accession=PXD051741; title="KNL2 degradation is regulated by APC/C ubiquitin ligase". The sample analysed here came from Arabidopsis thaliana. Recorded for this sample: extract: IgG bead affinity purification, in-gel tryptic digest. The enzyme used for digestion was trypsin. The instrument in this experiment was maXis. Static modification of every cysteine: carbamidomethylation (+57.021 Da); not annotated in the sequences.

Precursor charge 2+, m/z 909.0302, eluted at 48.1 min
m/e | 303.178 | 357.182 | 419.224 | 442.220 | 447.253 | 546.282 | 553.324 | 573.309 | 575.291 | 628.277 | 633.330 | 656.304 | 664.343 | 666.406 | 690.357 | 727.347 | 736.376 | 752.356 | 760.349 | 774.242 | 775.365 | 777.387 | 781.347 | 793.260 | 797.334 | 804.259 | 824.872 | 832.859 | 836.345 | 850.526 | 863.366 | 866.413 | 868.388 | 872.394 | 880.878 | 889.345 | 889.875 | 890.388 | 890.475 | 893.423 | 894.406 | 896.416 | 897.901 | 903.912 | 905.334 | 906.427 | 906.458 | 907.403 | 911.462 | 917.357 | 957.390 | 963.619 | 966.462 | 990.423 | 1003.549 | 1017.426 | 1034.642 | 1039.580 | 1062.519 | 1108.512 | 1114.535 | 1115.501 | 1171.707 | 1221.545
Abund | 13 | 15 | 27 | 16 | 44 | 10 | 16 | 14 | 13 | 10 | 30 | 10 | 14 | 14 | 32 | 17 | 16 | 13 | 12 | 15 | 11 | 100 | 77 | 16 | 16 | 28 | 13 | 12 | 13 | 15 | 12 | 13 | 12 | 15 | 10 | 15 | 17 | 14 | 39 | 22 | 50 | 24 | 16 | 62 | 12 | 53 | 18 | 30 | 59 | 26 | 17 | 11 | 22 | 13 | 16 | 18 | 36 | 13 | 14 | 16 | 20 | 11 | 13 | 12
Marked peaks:
  553.32 y4
  666.41 y5
  850.53 y7
  963.62 y8
  1034.64 y9
  1171.71 y10
  419.22 b8-NH3²⁺
Sequence: SALVQFHALALLHQIR
Reliability: fairly high, 90%
Modifications: none
Monoisotopic mass: 1816.0472 Da
Matched intensity: 9%
Backbone bonds with an ion: 6 of 15
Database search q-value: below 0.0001
From protein: Coatomer subunit gamma (At4g34450, Q0WW26)
Residues: 191-206
Species: Arabidopsis thaliana